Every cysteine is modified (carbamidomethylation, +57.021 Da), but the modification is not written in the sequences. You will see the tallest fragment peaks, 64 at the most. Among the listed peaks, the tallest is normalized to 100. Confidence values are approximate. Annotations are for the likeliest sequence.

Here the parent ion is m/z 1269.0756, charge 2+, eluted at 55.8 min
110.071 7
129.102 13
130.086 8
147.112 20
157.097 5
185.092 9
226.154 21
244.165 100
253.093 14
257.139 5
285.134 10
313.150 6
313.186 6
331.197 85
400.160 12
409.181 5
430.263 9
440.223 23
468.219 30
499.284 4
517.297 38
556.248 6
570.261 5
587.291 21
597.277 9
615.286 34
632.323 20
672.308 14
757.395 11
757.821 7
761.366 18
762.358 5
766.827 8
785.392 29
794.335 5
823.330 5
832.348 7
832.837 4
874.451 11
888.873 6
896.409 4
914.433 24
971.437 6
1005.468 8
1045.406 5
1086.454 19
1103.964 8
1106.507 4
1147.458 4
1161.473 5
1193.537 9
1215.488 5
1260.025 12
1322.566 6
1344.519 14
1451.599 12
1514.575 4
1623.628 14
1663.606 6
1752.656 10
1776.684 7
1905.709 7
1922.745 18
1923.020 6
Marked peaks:
147.112	y1
244.165	y2
331.197	y3
430.263	y4
517.297	y5
632.323	y6
761.366	y7
874.451	y8
468.219	b4
615.286	b5
672.308	b6
785.392	b7
914.433	b8
766.827	b14²⁺
832.348	b15²⁺
1103.964	b20²⁺
129.102	y1-H2O
130.086	y1-NH3
226.154	y2-H2O
313.186	y3-H2O
499.284	y5-H2O
313.150	b3-H2O
597.277	b5-H2O
757.821	b14-H2O²⁺
440.223	a4
587.291	a5
757.395	a7
157.097	internal-SP-CO
185.092	internal-SP
253.093	internal-DH
257.139	internal-HF-CO
285.134	internal-HF
400.160	internal-DHF
110.071	imm(H)
Possible sequences:
  SKDHFGLEGDEESTMLEDSVSPK [confident, 99%]
Modified residues: none; Calculated monoisotopic mass: 2536.1275 Da; Error: +3.6 ppm; Backbone bonds with an ion: 14 of 22; Source protein: Talin-1 (TLN1, Q9Y490); Species: Homo sapiens; Residues the ladder does not order: S1-H4, G9-T14

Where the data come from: The biological material was derived from Homo sapiens. Conditions of this sample: clinical group: histologically normal; time: adult; material: CD8+ T cells; extract: basic reversed-phase peptide fractionation; method: basic reversed-phase fractionation, LTQ Orbitrap Elite; fraction: 24. Digestion of the proteins employed trypsin. Spectra were acquired by HCD fragmentation.